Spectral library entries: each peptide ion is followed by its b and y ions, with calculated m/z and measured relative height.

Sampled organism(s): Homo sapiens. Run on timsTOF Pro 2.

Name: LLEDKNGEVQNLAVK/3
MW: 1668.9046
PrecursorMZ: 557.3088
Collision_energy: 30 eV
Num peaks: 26
227.175 304 b2
246.181 620 y2
317.218 422 y3
336.706 202 y6^2
430.302 462 y4
450.227 475 b8^2
471.245 528 b4
479.272 119 y9^2
544.345 422 y5
563.791 370 b10^2
600.341 854 y11^2
620.812 502 b11^2
657.854 409 y12^2
672.404 999 y6
713.383 467 b6
722.376 840 y13^2
770.404 176 b7
771.472 242 y7
778.918 678 y14^2
899.447 585 b8
900.515 220 y8
957.536 343 y9
998.515 224 b9
1071.579 269 y10
1199.674 145 y11
1314.701 246 y12

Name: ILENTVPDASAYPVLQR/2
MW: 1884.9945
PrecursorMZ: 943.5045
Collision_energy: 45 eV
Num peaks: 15
356.218 293 b3
470.261 141 b4
571.309 358 b5
612.383 434 y5
670.377 429 b6
775.446 109 y6
846.483 337 y7
933.515 315 y8
953.494 288 b9
1004.552 456 y9
1040.526 174 b10
1216.632 999 y11
1315.700 206 y12
1416.748 239 y13
1530.791 261 y14

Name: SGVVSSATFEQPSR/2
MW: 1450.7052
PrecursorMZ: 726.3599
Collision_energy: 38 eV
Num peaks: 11
244.129 779 b3
343.198 477 b4
359.204 632 y3
616.305 605 y5
763.373 449 y6
836.415 339 b9
864.421 999 y7
935.458 422 y8
1022.490 440 y9
1109.522 495 y10
1208.591 92 y11

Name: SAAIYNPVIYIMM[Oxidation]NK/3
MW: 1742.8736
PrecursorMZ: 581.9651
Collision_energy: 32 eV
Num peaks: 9
343.198 961 b4
408.193 495 y6^2
539.232 625 y4
620.304 504 b6
652.316 999 y5
717.357 308 b7
815.379 523 y6
816.425 541 b8
928.463 887 y7

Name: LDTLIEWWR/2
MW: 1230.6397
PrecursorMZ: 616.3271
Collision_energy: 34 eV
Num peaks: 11
330.166 341 b3
361.198 999 y2
443.250 361 b4
547.278 311 y3
556.334 397 b5
676.320 854 y4
789.404 658 y5
871.456 321 b7
902.488 171 y6
1003.536 336 y7
1118.563 151 y8

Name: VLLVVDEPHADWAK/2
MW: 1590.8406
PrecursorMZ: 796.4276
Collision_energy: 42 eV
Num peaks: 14
326.244 999 b3
425.312 622 b4
590.293 570 y5
639.408 587 b6
727.352 981 y6
768.450 430 b7
824.405 692 y7
953.448 675 y8
1002.562 438 b9
1068.474 289 y9
1167.543 876 y10
1188.626 166 b11
1266.611 535 y11
1379.695 324 y12

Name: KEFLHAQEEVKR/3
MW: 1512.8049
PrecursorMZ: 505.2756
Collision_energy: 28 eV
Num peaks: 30
258.145 98 b2
303.214 176 y2
328.182 172 b5^2
330.687 326 y5^2
363.700 168 b6^2
394.717 98 y6^2
402.282 256 y3
405.213 220 b3
427.730 174 b7^2
430.235 148 y7^2
492.251 160 b8^2
498.765 222 y8^2
518.297 228 b4
531.325 214 y4
555.307 204 y9^2
556.772 202 b9^2
606.306 160 b10^2
628.841 547 y10^2
655.356 280 b5
660.367 144 y5
670.354 140 b11^2
693.362 999 y11^2
726.393 188 b6
788.426 561 y6
859.463 384 y7
983.495 82 b8
996.522 146 y8
1109.606 102 y9
1112.537 40 b9
1211.605 114 b10

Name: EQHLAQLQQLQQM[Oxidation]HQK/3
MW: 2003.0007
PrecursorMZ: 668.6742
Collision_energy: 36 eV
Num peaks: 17
395.167 551 b3
408.195 799 y6^2
410.719 791 b7^2
579.289 999 b5
687.324 639 y5
707.347 583 b6
713.367 312 y11^2
748.886 799 y12^2
805.428 471 y13^2
815.383 567 y6
820.431 384 b7
865.426 647 b14^2
873.957 416 y14^2
928.467 336 y7
929.455 232 b15^2
948.490 72 b8
1056.526 519 y8

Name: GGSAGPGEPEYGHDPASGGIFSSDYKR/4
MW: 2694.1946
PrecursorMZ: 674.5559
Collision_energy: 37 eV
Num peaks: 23
273.119 696 b4
378.188 643 y6^2
451.722 719 y7^2
466.277 590 y3
484.215 620 b7
565.285 605 y10^2
581.304 431 y4
613.258 295 b8
644.320 840 y12^2
668.336 553 y5
692.846 916 y13^2
755.368 538 y6
839.353 484 b10
902.437 613 y7
928.932 999 y17^2
1015.521 530 y8
1041.979 681 y19^2
1072.542 144 y9
1129.564 386 y10
1135.011 189 y21^2
1183.538 424 y22^2
1216.596 379 y11
1287.633 144 y12

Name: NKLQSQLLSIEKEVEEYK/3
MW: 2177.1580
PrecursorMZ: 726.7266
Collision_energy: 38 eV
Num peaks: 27
310.176 378 y2
462.737 578 y7^2
484.288 350 b4
506.793 763 b9^2
527.259 599 y8^2
568.261 164 y4
571.320 71 b5
583.801 278 y9^2
627.317 999 y10^2
667.330 599 y5
699.378 450 b6
756.425 571 b13^2
796.372 357 y6
812.462 649 b7
847.946 535 y14^2
870.481 542 b15^2
911.975 492 y15^2
924.467 400 y7
935.002 621 b16^2
968.517 920 y16^2
1012.579 335 b9
1053.510 478 y8
1125.663 378 b10
1166.594 364 y9
1253.626 164 y10
1366.710 342 y11
1479.794 407 y12

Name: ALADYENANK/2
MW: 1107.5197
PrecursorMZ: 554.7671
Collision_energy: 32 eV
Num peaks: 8
261.156 586 y2
332.193 749 y3
446.236 999 y4
575.278 258 y5
738.342 542 y6
848.378 474 b8
853.369 388 y7
924.406 594 y8